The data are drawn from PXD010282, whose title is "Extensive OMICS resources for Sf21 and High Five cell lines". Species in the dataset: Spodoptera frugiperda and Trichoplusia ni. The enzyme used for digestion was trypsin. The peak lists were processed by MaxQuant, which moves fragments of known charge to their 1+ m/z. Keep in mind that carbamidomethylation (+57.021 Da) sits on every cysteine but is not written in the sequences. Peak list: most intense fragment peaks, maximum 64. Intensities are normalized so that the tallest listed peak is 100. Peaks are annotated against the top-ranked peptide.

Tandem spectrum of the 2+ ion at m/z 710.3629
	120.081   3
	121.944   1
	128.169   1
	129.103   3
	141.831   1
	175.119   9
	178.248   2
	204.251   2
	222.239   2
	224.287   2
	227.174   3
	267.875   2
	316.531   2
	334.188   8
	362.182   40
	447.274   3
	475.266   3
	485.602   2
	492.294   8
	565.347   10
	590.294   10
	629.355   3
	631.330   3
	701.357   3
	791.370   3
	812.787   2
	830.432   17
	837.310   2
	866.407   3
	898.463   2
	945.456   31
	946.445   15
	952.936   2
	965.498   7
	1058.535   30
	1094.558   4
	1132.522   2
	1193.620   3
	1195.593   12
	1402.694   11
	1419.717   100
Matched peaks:
  175.119 y1 +R
  492.294 y4 +GFI
  629.355 y5 +H
  830.432 y7 +SN
  945.456 y8 +D
  1058.535 y9 +L
  1195.593 y10 +H
  362.182 b3 +(-17.03)-QLH
  475.266 b4 +L
  590.294 b5 +D
  791.370 b7 +SN
  1132.522 b10 +HGF
  334.188 a3
  447.274 a4
  701.357 precursor-H2O^2
  1419.717 precursor
  120.081 imm F
Best candidate: (-17.03)-QLHLDSNHGFIR
ID confidence: near certain
Lower-ranked matches: none
Modified residues: cyclisation to pyroglutamate on the N-terminus
Monoisotopic mass: 1418.7055 Da
Backbone bonds with an ion: 8 of 11